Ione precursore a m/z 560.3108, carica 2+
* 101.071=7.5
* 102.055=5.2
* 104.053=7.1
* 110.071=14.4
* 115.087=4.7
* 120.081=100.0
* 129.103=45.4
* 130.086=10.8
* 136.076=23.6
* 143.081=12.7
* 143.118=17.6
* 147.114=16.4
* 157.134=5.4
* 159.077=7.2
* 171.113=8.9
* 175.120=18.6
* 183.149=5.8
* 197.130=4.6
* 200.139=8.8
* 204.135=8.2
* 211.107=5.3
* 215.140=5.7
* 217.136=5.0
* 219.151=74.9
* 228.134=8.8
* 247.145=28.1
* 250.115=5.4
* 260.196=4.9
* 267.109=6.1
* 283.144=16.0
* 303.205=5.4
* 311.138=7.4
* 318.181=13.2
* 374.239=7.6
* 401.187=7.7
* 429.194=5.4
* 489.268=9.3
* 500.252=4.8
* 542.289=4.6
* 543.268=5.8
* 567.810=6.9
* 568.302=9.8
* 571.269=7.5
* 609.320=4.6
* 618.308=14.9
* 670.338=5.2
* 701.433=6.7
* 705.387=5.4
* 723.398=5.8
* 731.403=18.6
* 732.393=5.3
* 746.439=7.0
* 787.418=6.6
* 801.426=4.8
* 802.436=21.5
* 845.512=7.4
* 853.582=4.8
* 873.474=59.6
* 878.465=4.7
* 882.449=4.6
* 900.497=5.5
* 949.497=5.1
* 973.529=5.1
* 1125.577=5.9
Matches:
#1 FVAAIEDAVGK - high, 99%
Mods: none
Calculated mass: 1118.5972 Da
Precursor mass error: +8.8 ppm
Share of listed intensity explained: 62%
Residues whose order the peaks leave open: F1-V2
Peak assignments:
y(1): 147.114
y(2): 204.135
y(3): 303.205
y(4): 374.239
y(5): 489.268
y(6): 618.308
y(7): 731.403
y(8): 802.436
y(9): 873.474
b(2): 247.145
b(3): 318.181
y(1)-H2O: 129.103
y(1)-NH3: 130.086
a(2): 219.151
int(AA-CO): 115.087
int(AA): 143.081
int(VA-CO): 143.118
int(VA): 171.113
int(AVG): 228.134
imm. E: 102.055
imm. F: 120.081

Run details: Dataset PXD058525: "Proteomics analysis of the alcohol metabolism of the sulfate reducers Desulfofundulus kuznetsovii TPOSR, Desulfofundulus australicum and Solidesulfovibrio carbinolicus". Sample details: material: cells; genotype: wild type; treatment: electron donor: methanol; dose: 20 mM; medium: sulfate basal medium with cobalt and vitamin B12; time: mid-exponential phase. Proteolysis: trypsin. Fragmentation: HCD; instrument: Orbitrap Exploris 480.